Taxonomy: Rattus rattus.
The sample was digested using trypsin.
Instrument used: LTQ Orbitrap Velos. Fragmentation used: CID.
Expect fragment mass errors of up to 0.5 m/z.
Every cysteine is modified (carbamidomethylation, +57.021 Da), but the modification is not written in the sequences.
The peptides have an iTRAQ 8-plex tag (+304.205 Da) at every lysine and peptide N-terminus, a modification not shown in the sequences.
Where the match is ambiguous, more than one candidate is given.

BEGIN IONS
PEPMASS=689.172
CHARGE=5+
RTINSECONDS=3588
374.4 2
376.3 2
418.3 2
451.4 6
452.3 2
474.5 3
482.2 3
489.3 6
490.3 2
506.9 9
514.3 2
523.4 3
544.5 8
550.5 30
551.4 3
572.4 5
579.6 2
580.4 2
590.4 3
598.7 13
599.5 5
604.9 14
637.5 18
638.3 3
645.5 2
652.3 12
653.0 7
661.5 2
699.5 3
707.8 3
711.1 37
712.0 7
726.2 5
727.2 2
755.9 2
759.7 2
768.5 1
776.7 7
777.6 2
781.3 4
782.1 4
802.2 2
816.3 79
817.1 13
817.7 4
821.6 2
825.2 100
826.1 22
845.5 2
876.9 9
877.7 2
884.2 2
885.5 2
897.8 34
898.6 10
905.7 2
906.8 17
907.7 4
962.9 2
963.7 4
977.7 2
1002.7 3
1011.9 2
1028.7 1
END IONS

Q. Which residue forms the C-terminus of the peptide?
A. Lysine, i.e. K.

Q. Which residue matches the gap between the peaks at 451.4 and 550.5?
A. Delta = 99.1; match: valine (V) (residue mass 99.1).

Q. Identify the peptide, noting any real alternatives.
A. RAEDGIVLDFPLYPTFPQDFHEVK
Probability correct: 0.99

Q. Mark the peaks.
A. 451.4 y1, 550.5 y2, 963.7 y5, 652.3 y8²⁺, 825.2 y11²⁺, 906.8 y12²⁺, 604.9 y12³⁺, 1011.9 y14²⁺, 637.5 b9²⁺, 711.1 b10²⁺, 816.3 b12²⁺, 897.8 b13²⁺, 452.3 y1 iso1, 551.4 y2 iso1